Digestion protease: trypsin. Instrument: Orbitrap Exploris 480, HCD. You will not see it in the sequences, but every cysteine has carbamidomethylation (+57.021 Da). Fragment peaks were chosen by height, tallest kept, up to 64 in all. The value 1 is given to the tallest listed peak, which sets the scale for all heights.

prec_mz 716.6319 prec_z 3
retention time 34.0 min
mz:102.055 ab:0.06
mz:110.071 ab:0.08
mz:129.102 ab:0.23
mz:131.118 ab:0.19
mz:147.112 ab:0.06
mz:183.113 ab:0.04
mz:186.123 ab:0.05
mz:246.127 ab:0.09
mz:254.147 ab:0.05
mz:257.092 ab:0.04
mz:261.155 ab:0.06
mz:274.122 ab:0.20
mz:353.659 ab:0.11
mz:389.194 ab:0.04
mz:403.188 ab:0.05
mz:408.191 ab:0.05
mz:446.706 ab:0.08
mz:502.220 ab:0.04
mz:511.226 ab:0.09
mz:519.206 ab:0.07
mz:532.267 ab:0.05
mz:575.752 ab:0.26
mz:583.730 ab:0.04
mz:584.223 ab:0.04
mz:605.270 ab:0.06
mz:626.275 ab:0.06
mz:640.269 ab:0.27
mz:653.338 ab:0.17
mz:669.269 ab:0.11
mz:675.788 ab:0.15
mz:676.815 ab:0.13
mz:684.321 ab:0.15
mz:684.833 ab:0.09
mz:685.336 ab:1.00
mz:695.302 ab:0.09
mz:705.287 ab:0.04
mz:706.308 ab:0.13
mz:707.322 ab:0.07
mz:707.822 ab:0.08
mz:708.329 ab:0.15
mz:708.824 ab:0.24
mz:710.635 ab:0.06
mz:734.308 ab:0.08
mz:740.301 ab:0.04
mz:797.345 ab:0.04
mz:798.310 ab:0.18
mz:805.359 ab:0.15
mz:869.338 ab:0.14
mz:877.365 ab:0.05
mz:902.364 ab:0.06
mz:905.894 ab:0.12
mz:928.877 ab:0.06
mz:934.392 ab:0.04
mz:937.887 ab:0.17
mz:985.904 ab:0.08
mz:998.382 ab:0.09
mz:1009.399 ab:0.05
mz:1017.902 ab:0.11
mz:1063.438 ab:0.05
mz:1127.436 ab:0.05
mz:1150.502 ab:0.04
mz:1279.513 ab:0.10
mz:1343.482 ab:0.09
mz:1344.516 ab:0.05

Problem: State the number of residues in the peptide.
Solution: 18 residues.

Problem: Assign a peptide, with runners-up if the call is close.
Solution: LCASHHVSEEEAENM(ox)M(ox)NK (prob. 99%)

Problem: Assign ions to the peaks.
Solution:
imm(E)	102.055
imm(H)	110.071
y1-H2O	129.102
y1	147.112
a2	246.127
y2	261.155
b2	274.122
b6++	353.659
b7++	403.188
y3	408.191
b8++	446.706
b9-H2O++	502.220
b9++	511.226
b10++	575.752
y5-CH4SO	605.270
b11++	640.269
y5	669.269
b12++	675.788
b6	706.308
p-H2O+++	710.635
y6-CH4SO	734.308
b13++	740.301
b14++	797.345
y6	798.310
y7	869.338
y15++	902.364
y16-H2O++	928.877
y8-CH4SO	934.392
y16++	937.887
y17-CH4SO++	985.904
y8	998.382
y17-NH3++	1009.399
y17++	1017.902
y9-CH4SO	1063.438
y9	1127.436
b10	1150.502
b11	1279.513
y11	1343.482

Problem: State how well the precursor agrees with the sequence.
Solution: m/z calculated: 716.6312. Resulting error: +1.0 ppm.

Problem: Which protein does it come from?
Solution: Cytidylate kinase-like family protein (DWX27_18845, A0A3E4KYQ0, Bacteroides intestinalis), residues 141 to 158.

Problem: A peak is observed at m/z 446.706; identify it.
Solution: You are looking at b8++ at m/z 446.706, which corresponds to the first 8 residues (LCASHHVS), charge 2+.

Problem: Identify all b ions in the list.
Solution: b2, b6, b7, b8, b9, b10, b11, b12, b13 and b14.